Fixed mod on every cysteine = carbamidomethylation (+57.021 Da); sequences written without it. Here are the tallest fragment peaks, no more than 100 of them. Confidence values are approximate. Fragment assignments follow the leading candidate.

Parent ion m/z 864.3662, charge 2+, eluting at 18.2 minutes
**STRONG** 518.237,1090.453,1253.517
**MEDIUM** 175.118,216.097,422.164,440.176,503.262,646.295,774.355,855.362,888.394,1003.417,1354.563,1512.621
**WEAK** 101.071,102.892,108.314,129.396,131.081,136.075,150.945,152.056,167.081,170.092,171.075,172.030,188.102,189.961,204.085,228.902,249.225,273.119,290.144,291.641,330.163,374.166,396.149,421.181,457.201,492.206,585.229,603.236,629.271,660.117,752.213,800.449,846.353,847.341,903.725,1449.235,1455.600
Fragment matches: 175.118 [y1] | 290.144 [y2] | 421.181 [y3] | 518.237 [y4] | 646.295 [y5] | 774.355 [y6] | 888.394 [y7] | 1003.417 [y8] | 1090.453 [y9] | 1253.517 [y10] | 1354.563 [y11] | 1455.600 [y12] | 1512.621 [y13] | 216.097 [b2] | 273.119 [b3] | 374.166 [b4] | 629.271 [y5-17] | 457.201 [b5-18] | 101.071 [a1] | 188.102 [a2] | 855.362 [p-18^2+] | 136.075 [imm(Y)]
Likeliest peptide: QSGTTYSDNQQPMDR (confident)
Mods: none | Formula: C68H106N22O29S | Monoisotopic mass: 1726.7217 Da | Mass error: -2.2 ppm | Share of listed intensity explained: 69% | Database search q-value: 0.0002 | Measured neutral mass: 1726.718 Da

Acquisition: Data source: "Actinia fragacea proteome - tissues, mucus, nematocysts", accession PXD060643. This sample is of Actinia fragacea origin. Proteins were subjected to digestion with trypsin. The instrument was Q Exactive HF.